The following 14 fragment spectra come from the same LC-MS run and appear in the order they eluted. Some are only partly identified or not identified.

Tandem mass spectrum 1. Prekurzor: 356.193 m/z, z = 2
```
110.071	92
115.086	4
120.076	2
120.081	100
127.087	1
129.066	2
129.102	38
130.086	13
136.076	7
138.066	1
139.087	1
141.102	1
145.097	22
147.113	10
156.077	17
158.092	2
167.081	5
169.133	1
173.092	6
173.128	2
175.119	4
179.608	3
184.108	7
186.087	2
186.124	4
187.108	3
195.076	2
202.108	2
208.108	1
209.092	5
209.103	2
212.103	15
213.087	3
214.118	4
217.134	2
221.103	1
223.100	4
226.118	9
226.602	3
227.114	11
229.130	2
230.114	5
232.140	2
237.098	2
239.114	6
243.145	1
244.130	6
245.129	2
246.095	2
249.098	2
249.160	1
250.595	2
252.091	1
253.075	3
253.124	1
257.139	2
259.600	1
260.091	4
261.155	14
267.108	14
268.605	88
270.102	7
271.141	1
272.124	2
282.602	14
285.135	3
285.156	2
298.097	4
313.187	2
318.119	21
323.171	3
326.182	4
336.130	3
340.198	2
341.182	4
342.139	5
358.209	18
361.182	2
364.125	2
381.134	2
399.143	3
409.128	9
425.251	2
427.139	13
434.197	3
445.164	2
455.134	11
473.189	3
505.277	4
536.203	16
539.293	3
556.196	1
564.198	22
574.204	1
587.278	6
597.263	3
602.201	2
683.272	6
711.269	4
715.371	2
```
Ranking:
  TANVVAH (confidence 65%)
Annotation: 110.07 H immonium | 145.10 a2 | 156.08 y1 | 227.11 y2 | 173.09 b2 | 326.18 y3 | 539.29 y5 | 209.10 y2-18 | 425.25 y4 | 138.07 y1-18

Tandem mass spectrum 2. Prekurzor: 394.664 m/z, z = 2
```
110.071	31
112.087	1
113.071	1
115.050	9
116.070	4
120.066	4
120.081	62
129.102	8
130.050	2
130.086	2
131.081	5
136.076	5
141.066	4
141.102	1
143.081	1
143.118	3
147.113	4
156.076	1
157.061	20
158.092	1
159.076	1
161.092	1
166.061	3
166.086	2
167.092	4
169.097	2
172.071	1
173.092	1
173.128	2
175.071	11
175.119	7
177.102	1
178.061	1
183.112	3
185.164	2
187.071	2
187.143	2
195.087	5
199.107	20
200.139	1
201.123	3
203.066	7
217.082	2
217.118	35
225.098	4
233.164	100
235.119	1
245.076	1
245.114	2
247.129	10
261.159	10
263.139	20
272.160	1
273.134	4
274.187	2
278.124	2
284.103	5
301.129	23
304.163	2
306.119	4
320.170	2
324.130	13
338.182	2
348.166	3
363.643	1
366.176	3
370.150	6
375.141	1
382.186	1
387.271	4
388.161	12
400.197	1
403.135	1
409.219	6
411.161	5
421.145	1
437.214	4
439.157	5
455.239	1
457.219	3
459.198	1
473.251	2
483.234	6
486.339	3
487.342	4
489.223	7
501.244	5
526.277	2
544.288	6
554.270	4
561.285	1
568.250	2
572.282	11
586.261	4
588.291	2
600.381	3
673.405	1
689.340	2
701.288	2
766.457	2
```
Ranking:
  SDEGHPF (confidence 90%)
Theoretical neutral mass: 787.3137 Da; Order taken from the database: none
Annotation: 120.08 F immonium | 110.07 H immonium | 263.14 y2 | 324.13 int. EGH | 175.07 a2 | 203.07 b2 | 439.16 int. DEGH | 306.12 int. EGH-18 | 586.26 y5 | 457.22 y4 | 701.29 y6 | 568.25 y5-18 | 166.09 y1 | 400.20 y3 | 382.19 y3-18

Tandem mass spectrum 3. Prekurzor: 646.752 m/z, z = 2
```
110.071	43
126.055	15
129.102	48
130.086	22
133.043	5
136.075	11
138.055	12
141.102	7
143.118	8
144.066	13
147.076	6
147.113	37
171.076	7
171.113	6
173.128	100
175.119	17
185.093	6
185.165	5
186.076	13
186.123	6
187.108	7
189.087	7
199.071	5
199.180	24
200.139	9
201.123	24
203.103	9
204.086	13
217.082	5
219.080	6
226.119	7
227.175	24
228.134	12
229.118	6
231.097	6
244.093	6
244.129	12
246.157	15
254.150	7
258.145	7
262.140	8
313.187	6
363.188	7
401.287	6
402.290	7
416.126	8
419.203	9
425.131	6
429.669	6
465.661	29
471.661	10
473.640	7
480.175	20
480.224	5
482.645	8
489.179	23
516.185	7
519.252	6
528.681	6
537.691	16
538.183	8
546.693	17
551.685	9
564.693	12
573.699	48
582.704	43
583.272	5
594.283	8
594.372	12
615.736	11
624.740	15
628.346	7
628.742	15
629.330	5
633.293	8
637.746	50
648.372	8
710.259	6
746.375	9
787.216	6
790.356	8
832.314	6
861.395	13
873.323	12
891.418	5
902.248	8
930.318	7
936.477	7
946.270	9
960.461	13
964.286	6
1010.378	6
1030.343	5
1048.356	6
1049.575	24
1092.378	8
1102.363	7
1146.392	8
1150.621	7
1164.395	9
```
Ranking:
  SIDSNPYDTDK, carrying a calcium ion in place of two protons (+37.947 Da) at an undetermined site (confidence 30%)
Annotation: 173.13 a2 | 637.75 parent-18^2+ | 129.10 y1-18 | 147.11 y1 | 201.12 b2 | 130.09 y1-17 | 546.69 y9^2+ | 537.69 y9-18^2+ | 244.13 y2-18 | 136.08 Y immonium | 262.14 y2 | 1092.38 y9 | 1146.39 b10 | 538.18 y9-17^2+ | 363.19 y3 | 930.32 b8

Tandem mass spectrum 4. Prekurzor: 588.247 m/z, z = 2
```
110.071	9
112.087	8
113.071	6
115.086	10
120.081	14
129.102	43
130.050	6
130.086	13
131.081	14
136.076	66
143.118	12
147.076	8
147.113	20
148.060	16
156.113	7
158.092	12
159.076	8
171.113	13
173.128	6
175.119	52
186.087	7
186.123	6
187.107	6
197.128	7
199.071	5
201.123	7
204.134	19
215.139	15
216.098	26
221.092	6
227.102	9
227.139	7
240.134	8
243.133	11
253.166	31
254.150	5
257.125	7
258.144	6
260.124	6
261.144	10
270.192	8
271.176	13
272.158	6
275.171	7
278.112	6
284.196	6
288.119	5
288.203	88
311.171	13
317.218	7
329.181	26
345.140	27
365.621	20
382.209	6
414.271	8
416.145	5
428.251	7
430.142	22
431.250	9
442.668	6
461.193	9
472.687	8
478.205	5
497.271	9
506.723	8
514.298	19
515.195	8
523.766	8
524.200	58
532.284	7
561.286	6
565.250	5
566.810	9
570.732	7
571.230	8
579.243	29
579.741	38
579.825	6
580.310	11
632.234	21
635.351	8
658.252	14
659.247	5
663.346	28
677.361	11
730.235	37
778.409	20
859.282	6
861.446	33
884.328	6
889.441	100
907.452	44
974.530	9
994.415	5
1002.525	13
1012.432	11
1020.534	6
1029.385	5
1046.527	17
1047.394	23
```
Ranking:
  YGGAEVDELGK with a calcium ion in place of two protons (+37.947 Da) (unlocalised) (confidence 75%)
Annotation: 136.08 Y immonium | 129.10 y1-18 | 579.74 parent-17^2+ | 730.24 b7 | 579.24 parent-18^2+ | 147.11 y1 | 204.13 y2 | 130.09 y1-17 | 1012.43 y10 | 428.25 y4-18 | 317.22 y3 | 187.11 y2-17 | 278.11 b3 | 186.12 y2-18 | 859.28 b8 | 221.09 b2 | 561.29 y5 | 994.42 y10-18 | 478.21 y9^2+ | 1029.39 b10

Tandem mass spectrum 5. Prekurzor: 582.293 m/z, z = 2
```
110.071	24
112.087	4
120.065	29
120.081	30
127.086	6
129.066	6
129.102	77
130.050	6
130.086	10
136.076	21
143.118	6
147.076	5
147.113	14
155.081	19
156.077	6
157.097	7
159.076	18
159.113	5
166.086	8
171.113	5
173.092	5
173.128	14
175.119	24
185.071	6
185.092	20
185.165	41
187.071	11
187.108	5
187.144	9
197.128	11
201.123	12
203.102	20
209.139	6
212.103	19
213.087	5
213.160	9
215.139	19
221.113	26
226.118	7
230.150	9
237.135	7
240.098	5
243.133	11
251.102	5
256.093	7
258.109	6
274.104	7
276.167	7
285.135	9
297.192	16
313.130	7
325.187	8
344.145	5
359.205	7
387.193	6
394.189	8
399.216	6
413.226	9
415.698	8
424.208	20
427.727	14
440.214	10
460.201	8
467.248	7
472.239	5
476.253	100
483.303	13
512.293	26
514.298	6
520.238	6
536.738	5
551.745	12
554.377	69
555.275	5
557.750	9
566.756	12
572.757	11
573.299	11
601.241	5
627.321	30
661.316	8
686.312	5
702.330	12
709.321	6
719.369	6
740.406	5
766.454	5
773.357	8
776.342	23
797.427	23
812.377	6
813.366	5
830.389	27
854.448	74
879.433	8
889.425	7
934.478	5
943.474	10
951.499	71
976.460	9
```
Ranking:
  TKDDLEQLTT (confidence 90%)
Theoretical neutral mass: 1162.5717 Da; Order taken from the database: T1-K2, L5-E6
Annotation: 120.07 y1 | 830.39 b7 | 221.11 y2 | 203.10 y2-18 | 702.33 b6 | 943.47 b8 | 230.15 b2 | 415.70 b7^2+ | 460.20 b4 | 812.38 b7-18 | 472.24 b8^2+ | 813.37 b7-17 | 555.28 b5-18

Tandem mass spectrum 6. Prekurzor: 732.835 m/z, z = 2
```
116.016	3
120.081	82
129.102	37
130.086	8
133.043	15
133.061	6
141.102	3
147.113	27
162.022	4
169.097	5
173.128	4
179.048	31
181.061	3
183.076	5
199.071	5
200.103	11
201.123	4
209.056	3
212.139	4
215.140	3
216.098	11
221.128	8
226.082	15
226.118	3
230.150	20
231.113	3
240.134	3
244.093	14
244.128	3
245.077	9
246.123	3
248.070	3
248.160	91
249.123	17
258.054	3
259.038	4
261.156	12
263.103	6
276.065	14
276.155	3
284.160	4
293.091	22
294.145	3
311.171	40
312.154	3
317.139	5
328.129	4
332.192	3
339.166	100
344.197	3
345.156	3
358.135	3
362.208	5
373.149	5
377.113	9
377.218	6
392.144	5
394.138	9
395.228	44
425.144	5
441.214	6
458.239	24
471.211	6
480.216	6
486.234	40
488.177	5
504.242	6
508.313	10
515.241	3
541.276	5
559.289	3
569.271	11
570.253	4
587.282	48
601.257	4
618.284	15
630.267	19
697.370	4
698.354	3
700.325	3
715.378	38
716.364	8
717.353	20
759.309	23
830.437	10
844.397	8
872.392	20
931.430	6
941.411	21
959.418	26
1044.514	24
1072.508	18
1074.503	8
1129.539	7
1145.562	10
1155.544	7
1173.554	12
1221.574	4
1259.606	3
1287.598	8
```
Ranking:
  ENFDEIVNNENK (confidence 99%)
Theoretical neutral mass: 1463.6529 Da; Order taken from the database: E1-N2, D4-E5, N9-E10
Annotation: 120.08 F immonium | 486.23 y4-18 | 129.10 y1-18 | 147.11 y1 | 717.35 y6 | 618.28 y5 | 226.08 b2-18 | 244.09 b2 | 261.16 y2 | 216.10 a2 | 830.44 y7 | 1074.50 y9 | 130.09 y1-17 | 504.24 y4 | 488.18 b4-18 | 373.15 b3-18 | 392.14 int. FDE | 601.26 y5-17 | 1221.57 y10 | 244.13 y2-17 | 358.14 int. NNE | 700.33 y6-17

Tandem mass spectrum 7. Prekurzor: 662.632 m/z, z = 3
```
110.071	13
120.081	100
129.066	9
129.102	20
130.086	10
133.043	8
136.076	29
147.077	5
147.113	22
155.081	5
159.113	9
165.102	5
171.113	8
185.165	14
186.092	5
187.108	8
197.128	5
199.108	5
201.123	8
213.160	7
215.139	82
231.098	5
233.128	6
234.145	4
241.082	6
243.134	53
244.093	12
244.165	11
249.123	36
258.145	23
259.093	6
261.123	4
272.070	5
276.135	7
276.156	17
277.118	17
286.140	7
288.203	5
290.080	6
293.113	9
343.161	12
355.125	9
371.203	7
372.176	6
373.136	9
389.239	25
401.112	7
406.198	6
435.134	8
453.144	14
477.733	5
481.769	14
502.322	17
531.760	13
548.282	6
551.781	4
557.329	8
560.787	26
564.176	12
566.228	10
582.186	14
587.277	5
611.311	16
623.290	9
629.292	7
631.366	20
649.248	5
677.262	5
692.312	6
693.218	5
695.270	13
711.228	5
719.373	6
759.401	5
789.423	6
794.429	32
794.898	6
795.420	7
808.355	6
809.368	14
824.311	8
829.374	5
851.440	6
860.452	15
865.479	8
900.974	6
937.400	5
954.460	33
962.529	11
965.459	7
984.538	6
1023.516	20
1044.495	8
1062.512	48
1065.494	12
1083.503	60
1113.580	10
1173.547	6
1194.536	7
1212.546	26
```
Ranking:
  FEEDQFQPGVWHDHSK (confidence 99%)
Theoretical neutral mass: 1984.8704 Da; Order taken from the database: F1-E2, E3-Q5, F6-Q7, G9-V10, H12-D13
Annotation: 120.08 F immonium | 1062.51 y9 | 249.12 a2 | 147.11 y1 | 129.10 y1-18 | 277.12 b2 | 809.37 y6 | 110.07 H immonium | 531.76 y9^2+ | 130.09 y1-17 | 373.14 int. EDQ | 355.13 int. EDQ-18 | 623.29 y5 | 1044.50 y9-18 | 371.20 y3 | 965.46 y8 | 692.31 int. PGVWHD | 1173.55 y10-17 | 587.28 y10-17^2+ | 649.25 b5 | 234.15 y2

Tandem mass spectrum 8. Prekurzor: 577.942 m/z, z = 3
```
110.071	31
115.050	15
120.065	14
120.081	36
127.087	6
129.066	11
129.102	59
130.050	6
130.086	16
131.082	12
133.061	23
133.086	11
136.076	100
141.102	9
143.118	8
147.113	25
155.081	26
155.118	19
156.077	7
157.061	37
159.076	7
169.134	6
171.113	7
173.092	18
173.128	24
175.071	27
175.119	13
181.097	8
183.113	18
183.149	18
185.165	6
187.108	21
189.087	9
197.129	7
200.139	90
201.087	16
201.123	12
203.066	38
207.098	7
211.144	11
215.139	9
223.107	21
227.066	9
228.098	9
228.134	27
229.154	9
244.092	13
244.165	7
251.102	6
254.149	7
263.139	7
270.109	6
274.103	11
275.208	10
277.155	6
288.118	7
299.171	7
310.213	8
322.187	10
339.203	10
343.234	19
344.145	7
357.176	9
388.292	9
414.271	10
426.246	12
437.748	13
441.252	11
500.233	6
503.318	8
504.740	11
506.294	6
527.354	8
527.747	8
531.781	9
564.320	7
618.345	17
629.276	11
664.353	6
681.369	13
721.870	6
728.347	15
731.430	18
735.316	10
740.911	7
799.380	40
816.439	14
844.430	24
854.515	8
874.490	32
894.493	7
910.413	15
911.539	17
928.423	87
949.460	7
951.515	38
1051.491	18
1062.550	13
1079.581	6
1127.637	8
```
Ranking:
  SDAESYQGYIDDLKK (confidence 99%)
Theoretical neutral mass: 1730.7999 Da; Order taken from the database: S1-D2, E4-Y6
Annotation: 136.08 Y immonium | 129.10 y1-18 | 203.07 b2 | 951.52 y8 | 175.07 a2 | 147.11 y1 | 731.43 y6 | 618.35 y5 | 130.09 y1-17 | 1062.55 y9-17 | 274.10 b3 | 275.21 y2 | 531.78 y9-17^2+ | 388.29 y3 | 503.32 y4 | 344.15 int. IDD | 288.12 int. AES | 894.49 y7 | 1079.58 y9 | 270.11 int. AES-18

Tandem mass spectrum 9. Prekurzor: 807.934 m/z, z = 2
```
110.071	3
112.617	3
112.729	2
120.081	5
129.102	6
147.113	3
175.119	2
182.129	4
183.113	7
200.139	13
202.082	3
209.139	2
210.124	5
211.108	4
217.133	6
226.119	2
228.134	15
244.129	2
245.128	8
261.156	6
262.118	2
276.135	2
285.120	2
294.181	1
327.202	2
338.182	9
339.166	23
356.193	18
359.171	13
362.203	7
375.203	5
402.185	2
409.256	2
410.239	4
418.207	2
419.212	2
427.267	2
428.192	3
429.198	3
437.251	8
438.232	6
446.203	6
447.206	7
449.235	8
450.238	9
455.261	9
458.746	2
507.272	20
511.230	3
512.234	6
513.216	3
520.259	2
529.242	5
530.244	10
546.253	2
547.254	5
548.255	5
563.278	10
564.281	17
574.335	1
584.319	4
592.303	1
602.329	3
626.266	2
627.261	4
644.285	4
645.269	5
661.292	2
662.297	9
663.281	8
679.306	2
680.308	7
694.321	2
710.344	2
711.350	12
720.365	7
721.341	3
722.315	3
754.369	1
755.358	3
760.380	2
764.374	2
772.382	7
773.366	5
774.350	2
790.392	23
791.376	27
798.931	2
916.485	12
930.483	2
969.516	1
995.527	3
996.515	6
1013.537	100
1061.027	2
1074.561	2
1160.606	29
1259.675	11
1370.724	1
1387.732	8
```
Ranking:
  QVQVFPPVGASGATTR (confidence 99%)
Theoretical neutral mass: 1613.8526 Da; Order taken from the database: Q1-V2, P7-V8, G9-A10, S11-T15
Annotation: 1013.54 y11 | 1160.61 y12 | 339.17 b3-17 | 507.27 y11^2+ | 356.19 b3 | 228.13 b2 | 200.14 a2 | 916.49 y10 | 1259.68 y13 | 338.18 b3-18 | 455.26 b4 | 245.13 int. FP | 1387.73 y14 | 437.25 b4-18 | 720.37 y8 | 438.23 b4-17 | 217.13 int. FP-28 | 996.52 y11-17 | 375.20 int. QVF | 210.12 b2-18 | 120.08 F immonium | 584.32 b5-18 | 211.11 b2-17 | 995.53 y11-18 | 602.33 b5 | 175.12 y1 | 798.93 parent-18^2+ | 458.75 y10^2+ | 327.20 int. VQV | 427.27 a4 | 592.30 y6 | 574.34 a5 | 294.18 int. PPV

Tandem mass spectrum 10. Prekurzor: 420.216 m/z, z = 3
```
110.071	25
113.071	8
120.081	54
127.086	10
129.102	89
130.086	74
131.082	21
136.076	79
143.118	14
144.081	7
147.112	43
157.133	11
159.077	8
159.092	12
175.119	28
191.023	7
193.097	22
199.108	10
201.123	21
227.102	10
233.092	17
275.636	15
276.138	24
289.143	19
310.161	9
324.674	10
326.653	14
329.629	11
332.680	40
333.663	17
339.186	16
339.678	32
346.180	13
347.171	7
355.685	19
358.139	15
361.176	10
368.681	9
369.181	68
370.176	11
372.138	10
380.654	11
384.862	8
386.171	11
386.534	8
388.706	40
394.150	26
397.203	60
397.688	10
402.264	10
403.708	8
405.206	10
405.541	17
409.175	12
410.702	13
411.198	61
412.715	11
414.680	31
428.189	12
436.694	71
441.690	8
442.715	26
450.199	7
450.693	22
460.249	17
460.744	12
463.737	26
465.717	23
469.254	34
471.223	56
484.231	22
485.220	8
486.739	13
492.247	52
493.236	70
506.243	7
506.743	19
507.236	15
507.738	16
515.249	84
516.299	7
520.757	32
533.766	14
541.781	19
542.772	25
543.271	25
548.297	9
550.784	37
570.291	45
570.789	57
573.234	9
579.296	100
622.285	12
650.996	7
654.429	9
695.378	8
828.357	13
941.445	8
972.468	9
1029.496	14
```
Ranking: unassigned

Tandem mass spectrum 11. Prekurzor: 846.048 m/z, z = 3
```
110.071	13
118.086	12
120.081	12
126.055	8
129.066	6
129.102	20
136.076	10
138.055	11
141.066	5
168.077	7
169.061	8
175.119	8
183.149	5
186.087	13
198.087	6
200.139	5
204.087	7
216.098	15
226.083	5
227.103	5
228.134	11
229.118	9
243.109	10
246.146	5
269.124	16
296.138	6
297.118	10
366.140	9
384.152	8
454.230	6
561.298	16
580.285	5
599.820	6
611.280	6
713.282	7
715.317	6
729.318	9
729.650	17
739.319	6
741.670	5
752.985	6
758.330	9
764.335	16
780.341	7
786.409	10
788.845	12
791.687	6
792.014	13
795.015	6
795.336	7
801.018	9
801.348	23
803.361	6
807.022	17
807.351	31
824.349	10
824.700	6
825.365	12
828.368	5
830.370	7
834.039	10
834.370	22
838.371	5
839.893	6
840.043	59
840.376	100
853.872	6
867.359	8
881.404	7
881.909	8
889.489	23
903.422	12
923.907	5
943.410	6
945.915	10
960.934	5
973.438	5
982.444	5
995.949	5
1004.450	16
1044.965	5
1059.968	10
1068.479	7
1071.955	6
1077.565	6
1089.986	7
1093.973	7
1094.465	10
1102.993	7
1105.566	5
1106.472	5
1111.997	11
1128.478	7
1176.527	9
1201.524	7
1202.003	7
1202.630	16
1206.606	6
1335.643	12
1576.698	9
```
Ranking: unknown

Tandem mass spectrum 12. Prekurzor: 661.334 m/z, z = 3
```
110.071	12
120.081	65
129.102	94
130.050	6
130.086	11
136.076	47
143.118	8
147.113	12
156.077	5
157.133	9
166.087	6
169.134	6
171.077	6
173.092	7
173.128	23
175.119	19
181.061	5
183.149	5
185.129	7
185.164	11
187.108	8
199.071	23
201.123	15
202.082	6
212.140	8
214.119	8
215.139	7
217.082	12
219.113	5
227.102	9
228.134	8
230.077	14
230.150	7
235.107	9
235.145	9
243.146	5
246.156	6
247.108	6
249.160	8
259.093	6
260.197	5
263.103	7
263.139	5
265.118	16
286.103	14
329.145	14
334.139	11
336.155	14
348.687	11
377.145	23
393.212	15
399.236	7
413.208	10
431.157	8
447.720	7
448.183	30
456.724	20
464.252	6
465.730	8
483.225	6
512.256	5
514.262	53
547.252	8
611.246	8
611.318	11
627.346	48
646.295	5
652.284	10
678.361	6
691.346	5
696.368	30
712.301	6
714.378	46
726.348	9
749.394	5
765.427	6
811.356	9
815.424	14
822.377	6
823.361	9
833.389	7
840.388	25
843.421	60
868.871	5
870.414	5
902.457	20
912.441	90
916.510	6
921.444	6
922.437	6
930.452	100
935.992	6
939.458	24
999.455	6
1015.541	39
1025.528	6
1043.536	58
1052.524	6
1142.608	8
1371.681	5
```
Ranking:
  RLEDLSESIVNDVAYMK (confidence 75%)
Annotation: 930.45 b8 | 129.10 y1-18 | 912.44 b8-18 | 843.42 b7 | 1043.54 b9 | 514.26 b4 | 627.35 b5 | 136.08 Y immonium | 714.38 b6 | 1015.54 a9 | 696.37 b6-18 | 840.39 y7 | 939.46 y8 | 199.07 int. SE-18 | 173.13 int. LS-28 | 902.46 a8 | 456.72 b8-18^2+ | 201.12 int. LS | 815.42 a7 | 329.15 int. VND | 230.08 int. ND | 217.08 int. SE | 147.11 y1 | 348.69 b6-18^2+ | 611.32 y5 | 130.09 y1-17 | 413.21 b7-18^2+ | 823.36 y7-17 | 235.11 int. AY | 726.35 y6 | 465.73 b8^2+ | 214.12 int. VN | 1142.61 b10 | 399.24 b3 | 1025.53 b9-18 | 922.44 y8-17 | 921.44 y8-18 | 822.38 y7-18 | 202.08 int. ND-28 | 512.26 y4 | 1371.68 b12

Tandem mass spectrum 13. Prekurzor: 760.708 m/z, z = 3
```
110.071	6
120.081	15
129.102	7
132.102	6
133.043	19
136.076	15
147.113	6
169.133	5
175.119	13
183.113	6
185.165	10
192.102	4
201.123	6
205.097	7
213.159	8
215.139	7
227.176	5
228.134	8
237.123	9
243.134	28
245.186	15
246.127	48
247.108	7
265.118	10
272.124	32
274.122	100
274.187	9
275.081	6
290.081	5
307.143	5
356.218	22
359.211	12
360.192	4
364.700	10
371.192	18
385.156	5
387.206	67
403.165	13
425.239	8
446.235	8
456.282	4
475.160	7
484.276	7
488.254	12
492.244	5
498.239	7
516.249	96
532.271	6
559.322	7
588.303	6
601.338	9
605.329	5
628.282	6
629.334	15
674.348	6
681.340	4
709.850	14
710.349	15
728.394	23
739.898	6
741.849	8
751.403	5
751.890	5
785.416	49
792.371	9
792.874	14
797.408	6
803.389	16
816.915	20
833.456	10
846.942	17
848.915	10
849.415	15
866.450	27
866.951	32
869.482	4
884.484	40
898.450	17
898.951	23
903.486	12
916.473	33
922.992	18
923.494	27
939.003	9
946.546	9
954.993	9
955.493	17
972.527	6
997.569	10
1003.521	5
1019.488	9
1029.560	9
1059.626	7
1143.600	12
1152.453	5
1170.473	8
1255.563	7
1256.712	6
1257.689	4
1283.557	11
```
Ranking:
  GGC(cam)EAIVDTGTSLIVGPVEEVR + a sodium ion in place of a proton (+21.982 Da) (site open) (confidence 90%)
Annotation: 785.42 y7 | 884.48 y8 | 728.39 y6 | 133.04 C(cam) immonium | 846.94 y16^2+ | 175.12 y1 | 903.49 y17^2+ | 1283.56 b13 | 997.57 y9 | 364.70 y6^2+ | 274.19 y2 | 939.00 y18^2+ | 1170.47 b12 | 1255.56 a13 | 475.16 b5 | 797.41 y15^2+ | 532.27 y4 | 275.08 b3 | 1152.45 b12-18 | 1003.52 y19^2+

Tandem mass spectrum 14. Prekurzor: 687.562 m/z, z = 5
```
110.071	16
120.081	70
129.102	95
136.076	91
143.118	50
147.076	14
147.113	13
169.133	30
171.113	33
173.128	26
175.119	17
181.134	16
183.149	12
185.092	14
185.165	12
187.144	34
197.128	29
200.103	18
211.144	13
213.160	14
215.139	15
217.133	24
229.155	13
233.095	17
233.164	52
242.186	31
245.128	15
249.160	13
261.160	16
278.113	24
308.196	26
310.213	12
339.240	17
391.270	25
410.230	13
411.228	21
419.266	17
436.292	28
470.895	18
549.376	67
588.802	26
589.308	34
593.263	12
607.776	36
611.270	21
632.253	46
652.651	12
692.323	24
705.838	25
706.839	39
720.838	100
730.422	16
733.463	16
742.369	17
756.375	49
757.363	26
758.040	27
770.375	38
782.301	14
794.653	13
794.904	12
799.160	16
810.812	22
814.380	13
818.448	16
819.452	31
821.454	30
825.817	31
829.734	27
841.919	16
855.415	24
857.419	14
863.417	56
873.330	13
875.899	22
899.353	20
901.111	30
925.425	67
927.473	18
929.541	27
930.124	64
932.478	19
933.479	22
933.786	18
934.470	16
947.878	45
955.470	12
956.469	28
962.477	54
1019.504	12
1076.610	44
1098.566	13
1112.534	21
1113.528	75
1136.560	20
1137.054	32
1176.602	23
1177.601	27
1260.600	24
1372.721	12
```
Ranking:
  KLPPLPSLTSQPHQVLASEPVPFSDLQQVSR + a potassium ion in place of a proton (+37.956 Da) (site open) (confidence 90%)
Annotation: 120.08 F immonium | 549.38 b5 | 930.12 y25^3+ | 863.42 y23^3+ | 962.48 y26^3+ | 770.38 y13^2+ | 589.31 y10^2+ iso1 | 1137.05 y20^2+ iso1 | 242.19 b2 | 901.11 y24^3+ | 436.29 b4 | 829.73 y22^3+ | 758.04 y20^3+ | 1177.60 y10 iso1 | 308.20 int. LPP | 588.80 y10^2+ | 1176.60 y10 | 933.48 y8 iso1 | 1136.56 y20^2+ | 932.48 y8 | 419.27 b4-17 | 339.24 b3 | 175.12 y1 | 733.46 b7 | 730.42 y6 | 110.07 H immonium | 245.13 y2-17 | 1019.50 y18^2+ | 1372.72 y12 | 955.47 y17^2+

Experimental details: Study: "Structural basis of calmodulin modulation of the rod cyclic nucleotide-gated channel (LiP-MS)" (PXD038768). Species sampled: Bos taurus. Rod outer segments in LiP buffer, calmodulin titration, 5 min proteinase K or water, boiled, deoxycholate, TCEP/iodoacetamide, trypsin/Lys-C, C18 cleanup; Easy-nLC 1200 C18 120 min gradient, Orbitrap Exploris 480, 41-window DIA; pooled DDA for library. Conditions of this sample: material: rod outer segment membranes. Protease for the digest: trypsin. The mass spectrometer used was Orbitrap Exploris 480, with HCD as the fragmentation method.